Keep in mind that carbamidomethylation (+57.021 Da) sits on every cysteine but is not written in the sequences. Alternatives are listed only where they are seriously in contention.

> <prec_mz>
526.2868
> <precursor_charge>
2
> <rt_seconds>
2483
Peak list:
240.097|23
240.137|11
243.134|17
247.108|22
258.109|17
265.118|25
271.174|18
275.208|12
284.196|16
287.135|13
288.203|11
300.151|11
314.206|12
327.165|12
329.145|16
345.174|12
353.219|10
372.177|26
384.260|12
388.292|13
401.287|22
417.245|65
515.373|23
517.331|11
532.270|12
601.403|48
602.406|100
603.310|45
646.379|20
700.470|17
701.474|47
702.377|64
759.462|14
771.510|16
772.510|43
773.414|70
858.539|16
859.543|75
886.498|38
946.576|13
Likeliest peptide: EYIEELKK [probable, 90%]
Calculated mass: 1050.5597 Da; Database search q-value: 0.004; Protein: L-galactono-1,4-lactone dehydrogenase, mitochondrial (GLDH, Q9SU56); Protein positions: 465-472; Observed mass: 1050.559 Da; Specificity: one end was not made by the enzyme; Order not fixed by the main ion series: E1-Y2
Peaks accounted for:
  265.118 a2
  275.208 y2
  388.292 y3
  517.331 y4
  646.379 y5
  759.462 y6

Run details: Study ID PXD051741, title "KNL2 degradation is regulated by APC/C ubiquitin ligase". The material is from Arabidopsis thaliana. The sample: extract: IgG bead affinity purification, in-gel tryptic digest. Protease: trypsin. For these measurements the instrument was maXis.